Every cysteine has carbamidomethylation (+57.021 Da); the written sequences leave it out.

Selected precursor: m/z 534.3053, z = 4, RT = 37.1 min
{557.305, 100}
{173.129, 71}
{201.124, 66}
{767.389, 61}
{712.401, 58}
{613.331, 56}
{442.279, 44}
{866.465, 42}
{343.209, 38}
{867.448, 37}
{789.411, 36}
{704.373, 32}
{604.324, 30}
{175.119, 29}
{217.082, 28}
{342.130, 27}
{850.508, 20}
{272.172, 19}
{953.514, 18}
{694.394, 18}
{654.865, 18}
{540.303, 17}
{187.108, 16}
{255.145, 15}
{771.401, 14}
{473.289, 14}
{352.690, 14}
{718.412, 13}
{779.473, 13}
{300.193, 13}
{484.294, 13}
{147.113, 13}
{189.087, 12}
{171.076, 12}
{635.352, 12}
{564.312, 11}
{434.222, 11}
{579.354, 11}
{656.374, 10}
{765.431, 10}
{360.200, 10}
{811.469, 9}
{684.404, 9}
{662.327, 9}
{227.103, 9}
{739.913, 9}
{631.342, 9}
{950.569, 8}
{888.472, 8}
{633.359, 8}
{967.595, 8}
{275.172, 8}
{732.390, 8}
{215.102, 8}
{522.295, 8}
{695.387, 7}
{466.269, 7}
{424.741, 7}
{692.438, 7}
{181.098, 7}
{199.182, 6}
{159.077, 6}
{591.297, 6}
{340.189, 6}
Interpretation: KKPLETVK(carb)PEDLGVDVAPR, very weak
Neutral mass: 2133.192 Da
Marked peaks: y1 175.119, y2 272.172, y3 343.209, y4 442.279, y5 557.305, y6 656.374, b8 967.595, b11^2 654.865, b13^2 739.913, y2-17 255.145, y7-18 695.387, b5-17 579.354, b7-17 779.473, b8-17 950.569, int(PLE) 340.189, int(PED) 342.130, int(PLETV) 540.303

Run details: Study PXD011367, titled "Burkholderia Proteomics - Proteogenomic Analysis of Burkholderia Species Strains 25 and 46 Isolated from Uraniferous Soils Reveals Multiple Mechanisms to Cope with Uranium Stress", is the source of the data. The sample comes from Burkholderia sp. H5.7(2011). Sample conditions: strain: SRS-46; genome: SAMN08567954; material: cells; treatment: uranyl nitrate; dose: 1000 µM uranium; time: 1 day; medium: 4 M medium with 0.04% yeast extract. Enzyme: trypsin. Recorded on Q Exactive.